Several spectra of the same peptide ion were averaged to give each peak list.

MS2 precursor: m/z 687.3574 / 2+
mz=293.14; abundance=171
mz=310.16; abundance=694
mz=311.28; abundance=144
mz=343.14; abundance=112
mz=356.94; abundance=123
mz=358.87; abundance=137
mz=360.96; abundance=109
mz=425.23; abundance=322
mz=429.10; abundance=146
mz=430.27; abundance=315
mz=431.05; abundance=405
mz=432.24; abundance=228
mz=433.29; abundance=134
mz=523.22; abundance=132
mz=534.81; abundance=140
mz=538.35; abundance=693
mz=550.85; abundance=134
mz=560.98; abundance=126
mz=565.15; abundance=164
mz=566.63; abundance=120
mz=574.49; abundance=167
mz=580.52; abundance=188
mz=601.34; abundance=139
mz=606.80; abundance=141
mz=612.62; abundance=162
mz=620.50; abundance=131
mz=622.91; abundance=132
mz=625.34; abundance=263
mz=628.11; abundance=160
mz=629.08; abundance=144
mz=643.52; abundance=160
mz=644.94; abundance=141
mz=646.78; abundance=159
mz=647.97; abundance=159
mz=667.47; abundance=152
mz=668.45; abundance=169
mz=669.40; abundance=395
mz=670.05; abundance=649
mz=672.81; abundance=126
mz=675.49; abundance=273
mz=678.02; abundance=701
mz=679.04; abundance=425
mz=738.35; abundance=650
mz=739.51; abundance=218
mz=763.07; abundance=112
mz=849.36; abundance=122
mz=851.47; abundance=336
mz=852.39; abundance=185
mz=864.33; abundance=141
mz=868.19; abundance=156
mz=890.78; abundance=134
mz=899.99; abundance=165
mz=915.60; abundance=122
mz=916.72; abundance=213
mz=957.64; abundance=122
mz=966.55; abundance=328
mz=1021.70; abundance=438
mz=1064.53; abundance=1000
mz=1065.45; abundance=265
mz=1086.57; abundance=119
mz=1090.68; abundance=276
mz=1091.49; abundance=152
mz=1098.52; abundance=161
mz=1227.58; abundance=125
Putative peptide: GKS[+79.9663]GLISLIDYK
Confidence: very high, 99%
Modified residues: phosphorylation on S3
Theoretical neutral mass: 1372.7003 Da
Backbone bonds with an ion: 5 of 11
Residues the ladder does not order: G1-S3, G4-L5, S7-D10
Labelled peaks:
y2-NH3 293.14
y2 310.16
y3 or b5-H3PO4 425.23
b5 523.22
y4 or b6-H3PO4 538.35
b7-H3PO4 625.34
parent-H2O++ 678.02
y6 738.35
y6 iso1 739.51
y7 851.47
y7 iso1 852.39
b10-H3PO4 966.55
y9 1021.70
b10 1064.53
b10 iso1 1065.45
y10-H3PO4 1090.68
y10-H3PO4 iso1 1091.49
b11 1227.58

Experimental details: The sample originates from Plasmodium falciparum. For these spectra the fragmentation method was CID. Fragment m/z values are accurate only to about 0.5.